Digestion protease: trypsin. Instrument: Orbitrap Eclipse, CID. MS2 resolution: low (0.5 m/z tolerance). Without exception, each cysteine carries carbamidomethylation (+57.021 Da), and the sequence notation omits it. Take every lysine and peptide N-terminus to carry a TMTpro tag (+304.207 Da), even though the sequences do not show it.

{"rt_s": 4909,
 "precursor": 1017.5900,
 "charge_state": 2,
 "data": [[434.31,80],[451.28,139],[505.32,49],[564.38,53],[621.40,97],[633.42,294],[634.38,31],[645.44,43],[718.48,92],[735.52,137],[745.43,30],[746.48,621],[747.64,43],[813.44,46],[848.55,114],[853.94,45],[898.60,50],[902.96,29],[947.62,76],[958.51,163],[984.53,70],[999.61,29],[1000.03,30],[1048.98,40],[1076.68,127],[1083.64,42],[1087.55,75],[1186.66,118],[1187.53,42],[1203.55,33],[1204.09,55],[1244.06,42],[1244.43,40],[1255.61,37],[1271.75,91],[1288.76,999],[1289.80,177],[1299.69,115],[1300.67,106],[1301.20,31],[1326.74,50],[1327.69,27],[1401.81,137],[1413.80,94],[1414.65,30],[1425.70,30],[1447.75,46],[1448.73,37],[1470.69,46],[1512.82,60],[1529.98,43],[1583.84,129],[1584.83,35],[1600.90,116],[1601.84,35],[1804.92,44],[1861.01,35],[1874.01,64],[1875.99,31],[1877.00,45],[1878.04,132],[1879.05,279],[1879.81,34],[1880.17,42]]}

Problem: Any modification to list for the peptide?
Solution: Nope.

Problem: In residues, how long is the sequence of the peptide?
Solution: Residue count: 13.

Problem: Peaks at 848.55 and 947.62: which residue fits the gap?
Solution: The gap is 99.07, which matches valine (V), residue mass 99.07.

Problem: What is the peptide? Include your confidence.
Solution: EAQIPDEVINGLK [firm]

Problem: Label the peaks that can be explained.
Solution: 451.28 y1 | 505.32 b2 | 564.38 y2 | 621.40 y3 | 633.42 b3 | 634.38 b3 iso1 | 718.48 a4 or y4-NH3 | 735.52 y4 | 746.48 b4 | 747.64 b4 iso1 | 848.55 y5 | 947.62 y6 | 958.51 b6 | 1076.68 y7 | 1087.55 b7 | 1186.66 b8 | 1187.53 b8 iso1 | 1271.75 y9-NH3 or a9 | 1288.76 y9 | 1289.80 y9 iso1 | 1299.69 b9 | 1300.67 b9 iso1 | 1401.81 y10 | 1413.80 b10 | 1414.65 b10 iso1 | 1470.69 b11 | 1512.82 y11-NH3 | 1529.98 y11 | 1583.84 b12 | 1584.83 b12 iso1 | 1600.90 y12 | 1601.84 y12 iso1